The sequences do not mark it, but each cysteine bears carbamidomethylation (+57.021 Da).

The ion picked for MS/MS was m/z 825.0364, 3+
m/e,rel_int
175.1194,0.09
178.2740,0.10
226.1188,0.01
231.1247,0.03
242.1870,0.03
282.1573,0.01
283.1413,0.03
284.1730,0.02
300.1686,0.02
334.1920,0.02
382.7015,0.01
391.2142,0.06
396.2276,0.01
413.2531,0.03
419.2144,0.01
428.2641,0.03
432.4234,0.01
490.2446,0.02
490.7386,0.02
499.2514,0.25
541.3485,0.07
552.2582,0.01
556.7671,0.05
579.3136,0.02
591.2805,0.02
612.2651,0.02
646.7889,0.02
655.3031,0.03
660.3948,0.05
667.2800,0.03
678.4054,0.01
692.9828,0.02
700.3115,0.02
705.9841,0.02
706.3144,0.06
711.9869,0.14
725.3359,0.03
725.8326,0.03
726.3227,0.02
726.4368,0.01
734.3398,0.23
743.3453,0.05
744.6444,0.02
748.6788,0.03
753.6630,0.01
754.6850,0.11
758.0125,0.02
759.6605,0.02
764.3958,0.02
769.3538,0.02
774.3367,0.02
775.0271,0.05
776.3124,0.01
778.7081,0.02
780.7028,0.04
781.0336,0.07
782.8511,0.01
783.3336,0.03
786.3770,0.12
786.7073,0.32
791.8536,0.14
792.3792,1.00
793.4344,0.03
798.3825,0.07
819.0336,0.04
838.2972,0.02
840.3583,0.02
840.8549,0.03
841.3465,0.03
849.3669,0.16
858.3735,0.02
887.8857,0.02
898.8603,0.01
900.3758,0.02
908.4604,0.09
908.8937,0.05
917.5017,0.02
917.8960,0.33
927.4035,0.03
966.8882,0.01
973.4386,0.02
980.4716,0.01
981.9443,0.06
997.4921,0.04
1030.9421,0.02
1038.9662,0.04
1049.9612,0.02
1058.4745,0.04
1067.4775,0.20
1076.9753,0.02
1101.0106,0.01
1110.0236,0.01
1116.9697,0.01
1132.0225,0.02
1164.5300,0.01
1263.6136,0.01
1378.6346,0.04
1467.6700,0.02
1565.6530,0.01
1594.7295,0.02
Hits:
#1 LKGNKHDDGTQS[+79.9663]DSENAGAHRR - 95%
Modifications: phosphorylation on S12 | Precursor error: -0.7 ppm | Intensity explained: 63% | Cleavages seen: 11 of 21
What each peak is: 175.1194 [y1], 334.1920 [y6++], 391.2142 [y7++], 997.4921 [y9], 499.2514 [y9++], 556.7671 [y10++], 1565.6530 [y14], 783.3336 [y14++], 966.8882 [y17++], 1030.9421 [y18++], 744.6444 [y20+++], 242.1870 [b2], 413.2531 [b4], 541.3485 [b5], 678.4054 [b6], 793.4344 [b7], 908.4604 [b8], 579.3136 [y5-NH3], 764.3958 [y7-NH3], 382.7015 [y7-NH3++], 980.4716 [y9-NH3], 490.2446 [y9-H2O++], 490.7386 [y9-NH3++], 591.2805 [y11-H3PO4++], 655.3031 [y12-H3PO4++], 1467.6700 [y14-H3PO4], 734.3398 [y14-H3PO4++], 791.8536 [y15-H3PO4++], 849.3669 [y16-H3PO4++], 917.8960 [y17-H3PO4++], 981.9443 [y18-H3PO4++], 1038.9662 [y19-H3PO4++], 1067.4775 [y20-H3PO4++], 396.2276 [b4-NH3], 660.3948 [b6-H2O], 1263.6136 [b12-H3PO4], 1378.6346 [b13-H3PO4], 1594.7295 [b15-H3PO4], 1101.0106 [b21-H3PO4++], 792.3792 [precursor-H3PO4+++], 819.0336 [precursor-H2O+++], 300.1686 [int. KGN], 428.2641 [int. KGNK]

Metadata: Organisms in this study: Saccharomyces cerevisiae and Homo sapiens. Conditions of this sample: extract: phosphopeptides (Fe(III)-IMAC enrichment). Instrument = Orbitrap Fusion Lumos.